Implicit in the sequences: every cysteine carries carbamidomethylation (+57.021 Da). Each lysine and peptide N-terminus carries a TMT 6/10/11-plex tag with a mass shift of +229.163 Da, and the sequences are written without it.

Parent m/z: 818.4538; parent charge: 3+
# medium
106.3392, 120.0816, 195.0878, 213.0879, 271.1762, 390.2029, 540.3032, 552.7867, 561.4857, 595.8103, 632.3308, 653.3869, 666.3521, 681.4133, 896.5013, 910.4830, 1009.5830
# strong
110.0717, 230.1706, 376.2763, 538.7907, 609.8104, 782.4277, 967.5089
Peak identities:
376.2763	y1
681.4133	y4
896.5013	y6
1009.5830	y7
540.3032	b2
653.3869	b3
782.4277	b4
910.4830	b5
967.5089	b6
552.7867	b7²⁺
609.8104	b8²⁺
666.3521	b9²⁺
195.0878	GH internal
390.2029	FIE internal
110.0717	imm H
120.0816	imm F
230.1706	tag ion
ID: YFIEQGHNILLSQSFAK
Match confidence: very strong, 99%
Alternative assignments: none close
Modified residues: only the fixed ones
Molecular formula: C109[13C]8H179N25[15N]2O30
Calculated monoisotopic mass: 2452.3520 Da
Precursor mass error: -5.1 ppm
Explained intensity: 83%
Bond coverage: 12 of 16
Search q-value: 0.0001
Observed mass: 2452.340 Da
Residues the ladder does not order: Y1-F2, S12-Q13, S14-A16

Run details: The sample analysed here came from Danio rerio. Conditions of this sample: material: liver; time: 21 days exposure. Cleavage enzyme: trypsin. MS used: Q Exactive.